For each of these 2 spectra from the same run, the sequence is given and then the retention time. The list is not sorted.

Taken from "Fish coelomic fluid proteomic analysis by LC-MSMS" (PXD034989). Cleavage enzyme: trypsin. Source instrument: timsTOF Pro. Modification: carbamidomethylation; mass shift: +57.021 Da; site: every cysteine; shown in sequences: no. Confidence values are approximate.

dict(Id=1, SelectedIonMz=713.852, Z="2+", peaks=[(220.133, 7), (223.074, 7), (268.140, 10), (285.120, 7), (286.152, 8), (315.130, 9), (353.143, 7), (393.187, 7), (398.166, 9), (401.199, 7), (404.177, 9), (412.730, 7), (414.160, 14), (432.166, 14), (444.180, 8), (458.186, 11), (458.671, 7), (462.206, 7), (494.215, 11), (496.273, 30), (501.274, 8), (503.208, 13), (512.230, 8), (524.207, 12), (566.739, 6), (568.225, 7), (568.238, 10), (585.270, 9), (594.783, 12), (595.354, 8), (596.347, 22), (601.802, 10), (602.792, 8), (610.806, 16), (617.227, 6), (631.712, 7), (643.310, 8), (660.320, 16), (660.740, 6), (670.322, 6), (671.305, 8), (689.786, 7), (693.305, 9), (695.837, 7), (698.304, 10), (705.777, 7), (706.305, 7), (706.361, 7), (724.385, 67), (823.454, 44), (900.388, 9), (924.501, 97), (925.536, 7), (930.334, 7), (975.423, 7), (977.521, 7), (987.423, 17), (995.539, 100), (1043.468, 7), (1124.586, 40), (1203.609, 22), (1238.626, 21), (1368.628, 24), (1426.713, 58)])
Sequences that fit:
1. STNEATVEVYSVK [confident]
Matched peaks: 285.120 is b3-H2O+ | 315.130 is int(NEA) | 401.199 is int(EATV) | 414.160 is b4-H2O+ | 496.273 is y4+ | 503.208 is b5+ | 610.806 is y11-H2O++ | 724.385 is y6+ | 823.454 is y7+ | 924.501 is y8+ | 977.521 is y9-H2O+ | 995.539 is y9+ | 1124.586 is y10+ | 1238.626 is y11+
Elution time: 36.7 minutes

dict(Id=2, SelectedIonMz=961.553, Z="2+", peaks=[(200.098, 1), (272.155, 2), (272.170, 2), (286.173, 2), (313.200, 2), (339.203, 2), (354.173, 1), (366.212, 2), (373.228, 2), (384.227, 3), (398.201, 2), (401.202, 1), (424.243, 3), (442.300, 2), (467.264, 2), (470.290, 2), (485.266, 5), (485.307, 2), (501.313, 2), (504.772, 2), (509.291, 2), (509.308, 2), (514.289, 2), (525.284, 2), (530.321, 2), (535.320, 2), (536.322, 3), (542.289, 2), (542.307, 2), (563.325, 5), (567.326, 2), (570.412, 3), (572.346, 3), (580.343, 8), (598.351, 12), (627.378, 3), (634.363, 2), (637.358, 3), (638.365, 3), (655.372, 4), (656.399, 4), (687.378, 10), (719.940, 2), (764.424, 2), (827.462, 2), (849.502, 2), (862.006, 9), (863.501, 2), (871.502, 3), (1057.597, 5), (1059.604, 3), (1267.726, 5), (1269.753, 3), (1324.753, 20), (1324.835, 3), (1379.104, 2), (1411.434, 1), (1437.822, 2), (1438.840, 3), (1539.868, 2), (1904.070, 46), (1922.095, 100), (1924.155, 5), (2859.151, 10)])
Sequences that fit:
1. QALATIGPISVAIDATKPR [confident]
Matched peaks: 272.170 is y2+ | 286.173 is int(LAT) | 366.212 is b4-H2O+ | 384.227 is b4+ | 401.202 is int(IDAT) | 467.264 is b5-H2O+ | 485.266 is b5+ | 501.313 is y4+ | 572.346 is y5+ | 580.343 is b6-H2O+ | 598.351 is b6+ | 627.378 is a7+ | 634.363 is y12++ | 637.358 is b7-H2O+ | 655.372 is b7+ | 687.378 is y6+ | 862.006 is y17++ | 871.502 is y8+ | 1057.597 is y10+ | 1267.726 is y12+ | 1324.753 is y13+ | 1437.822 is y14+ | 1922.095 is precursor+
Elution time: 73.5 minutes